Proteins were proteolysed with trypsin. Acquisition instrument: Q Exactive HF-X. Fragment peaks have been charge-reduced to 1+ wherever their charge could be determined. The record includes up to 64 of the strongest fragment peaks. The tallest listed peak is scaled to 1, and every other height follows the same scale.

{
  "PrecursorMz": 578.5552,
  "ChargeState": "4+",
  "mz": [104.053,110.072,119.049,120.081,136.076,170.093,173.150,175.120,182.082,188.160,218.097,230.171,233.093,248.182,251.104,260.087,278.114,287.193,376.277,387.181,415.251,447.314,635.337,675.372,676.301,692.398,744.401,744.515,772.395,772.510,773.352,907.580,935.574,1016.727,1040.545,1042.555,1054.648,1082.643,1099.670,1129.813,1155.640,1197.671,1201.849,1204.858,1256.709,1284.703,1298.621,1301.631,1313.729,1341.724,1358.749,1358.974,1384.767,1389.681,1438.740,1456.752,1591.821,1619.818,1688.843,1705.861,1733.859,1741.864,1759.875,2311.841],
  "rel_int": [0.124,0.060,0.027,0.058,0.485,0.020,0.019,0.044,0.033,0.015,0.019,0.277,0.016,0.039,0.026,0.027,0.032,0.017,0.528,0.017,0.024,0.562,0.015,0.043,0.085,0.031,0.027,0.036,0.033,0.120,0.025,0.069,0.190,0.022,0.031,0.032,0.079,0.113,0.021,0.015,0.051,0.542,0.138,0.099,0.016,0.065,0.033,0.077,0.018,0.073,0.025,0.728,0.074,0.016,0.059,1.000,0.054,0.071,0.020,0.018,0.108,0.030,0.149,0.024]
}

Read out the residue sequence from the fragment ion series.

For the precursor at m/z 578.5552 in charge state 4+, the neutral mass is 2310.192 Da.

y series, reading in from the C-terminus, initial value water plus a proton (19.018):
y1 376.277: +357.259 = K(+229.16)
y2 447.314: +71.037 = A
y4 692.398: +245.084 = possibly M + N (order not shown)
Intact peptide (MH+) less the final y ion: 1618.80 = a stretch of undetermined residues

Take a proton (1.007) as the start and read the b series from the N-terminus:
b1 287.193: +286.186 = G with the terminal +229.16
b2 415.251: +128.058 = Q
b3 772.510: +357.259 = K(+229.16)
b4 935.574: +163.064 = Y
b5 1082.643: +147.069 = F
b6 1197.671: +115.028 = D
b7 1284.703: +87.032 = S
b8 1341.724: +57.021 = G
b9 1456.752: +115.028 = D
b10 1619.818: +163.066 = Y
b11 1733.859: +114.041 = N
Delta (MH+ - H2O - last b): 559.33 = a stretch of undetermined residues

b 1733.859 plus y 447.314 differs from the neutral mass plus two protons by 131.03 = M

Matched to [+229.1629]-GQK[+229.1629]YFDSGDYNMAK[+229.1629], 2310.192 Da calc.

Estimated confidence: 0.99
Peak assignments:
mz,ion
1456.752,b9
447.314,y2
1197.671,b6
376.277,y1
136.076,imm(Y)
230.171,cleaved tag
935.574,b4
104.053,imm(M)
772.510,b3
1082.643,b5
1733.859,b11
1054.648,a5
1341.724,b8
1619.818,b10
907.580,a4
1284.703,b7
1438.740,b9-H2O
120.081,imm(F)
1591.821,a10
675.372,y4-NH3
744.515,a3
278.114,YN internal
692.398,y4
260.087,DSG internal
415.251,b2
1313.729,a8
1705.861,a11
287.193,b1
1256.709,a7